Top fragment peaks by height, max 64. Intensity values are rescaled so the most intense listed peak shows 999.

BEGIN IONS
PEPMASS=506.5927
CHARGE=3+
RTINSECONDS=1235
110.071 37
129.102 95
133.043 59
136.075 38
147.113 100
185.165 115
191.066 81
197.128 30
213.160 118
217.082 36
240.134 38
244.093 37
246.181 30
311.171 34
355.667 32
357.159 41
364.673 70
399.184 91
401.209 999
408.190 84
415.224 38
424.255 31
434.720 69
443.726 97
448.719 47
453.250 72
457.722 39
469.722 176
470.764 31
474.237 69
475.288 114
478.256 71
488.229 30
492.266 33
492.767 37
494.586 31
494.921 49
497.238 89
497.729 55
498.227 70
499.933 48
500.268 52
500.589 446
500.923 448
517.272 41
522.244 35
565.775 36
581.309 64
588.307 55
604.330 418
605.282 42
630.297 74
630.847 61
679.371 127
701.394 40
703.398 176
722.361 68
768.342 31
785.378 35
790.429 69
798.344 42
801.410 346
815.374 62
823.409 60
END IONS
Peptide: C(+57.02)PVKQDSVESQLK
Confidence: 99%
Other contenders: nothing close
Mods: carbamidomethylation on C1 | Explained intensity: 46% | Backbone bonds with an ion: 8 of 12 | Neutral mass: 1516.756 Da | Order taken from the database: K4-D6, S10-L12
Fragment matches:
  147.113 y1
  475.288 y4
  604.330 y5
  703.398 y6
  790.429 y7
  581.309 y10^2
  630.847 y11^2
  679.371 y12^2
  453.250 y12^3
  357.159 b3
  364.673 b6^2
  815.374 b7
  408.190 b7^2
  457.722 b8^2
  522.244 b9^2
  129.102 y1-18
  355.667 b6-18^2
  798.344 b7-17
  399.184 b7-18^2
  448.719 b8-18^2
  133.043 a1
  500.589 parent-18^3
  197.128 int(PV)
  217.082 int(ES)
  244.093 int(QD)
  500.923 parent-18^3 13C

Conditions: Note that fragmentation was by HCD. Sample: chemically synthesised peptides.